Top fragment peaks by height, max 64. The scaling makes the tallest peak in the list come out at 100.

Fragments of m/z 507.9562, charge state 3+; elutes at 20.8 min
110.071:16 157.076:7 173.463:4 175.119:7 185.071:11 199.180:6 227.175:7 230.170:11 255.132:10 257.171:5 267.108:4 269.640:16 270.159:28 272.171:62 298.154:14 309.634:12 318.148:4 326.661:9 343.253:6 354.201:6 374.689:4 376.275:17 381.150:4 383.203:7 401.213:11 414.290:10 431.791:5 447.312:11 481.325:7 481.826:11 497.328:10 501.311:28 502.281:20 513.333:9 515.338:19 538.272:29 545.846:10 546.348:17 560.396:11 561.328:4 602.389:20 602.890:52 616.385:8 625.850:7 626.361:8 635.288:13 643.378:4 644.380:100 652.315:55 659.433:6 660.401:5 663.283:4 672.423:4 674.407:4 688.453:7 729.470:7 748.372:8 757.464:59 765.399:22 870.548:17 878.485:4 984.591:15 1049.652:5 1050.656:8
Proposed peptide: [TMT6plex]-LATELLNHEPR
How sure: 99%
Competing matches: none close
Mods: a TMT 6/10/11-plex tag on the N-terminus
Chemical formula: C64[13C]4H113N18[15N]O20
Matched intensity: 62%
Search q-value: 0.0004
Protein match: Probable vacuolar protein sorting-associated protein 16 homolog (CTHT_0026760, G0S6M7)
Position in protein: 521-531
Organism: Chaetomium thermophilum
Labelled peaks: 110.071 imm. H, 175.119 y1, 199.180 int LL-CO, 227.175 int LL, 230.170 cleaved tag, 267.108 int HE, 269.640 y4++, 272.171 y2, 318.148 y5-NH3++, 326.661 y5++, 343.253 b1, 374.689 y6-NH3++, 381.150 int NHE, 383.203 y6++, 401.213 y3, 414.290 b2, 497.328 b3-H2O, 502.281 precursor-NH3+++, 515.338 b3, 538.272 y4, 561.328 b8++, 616.385 a4, 625.850 b9++, 635.288 y5-NH3, 644.380 b4, 652.315 y5, 729.470 a5, 748.372 y6-NH3, 757.464 b5, 765.399 y6, 870.548 b6, 878.485 y7, 984.591 b7

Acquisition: The sample analysed here came from Thermochaetoides thermophila. Sample conditions: strain: CGMCC 3.17990; material: mycelium; medium: CCM medium; time: 3 days growth; temperature: 30, 50 and 55 °C mixed in one TMT set; fraction: 2. Proteins were subjected to digestion with trypsin. Acquired on Q Exactive Plus with HCD.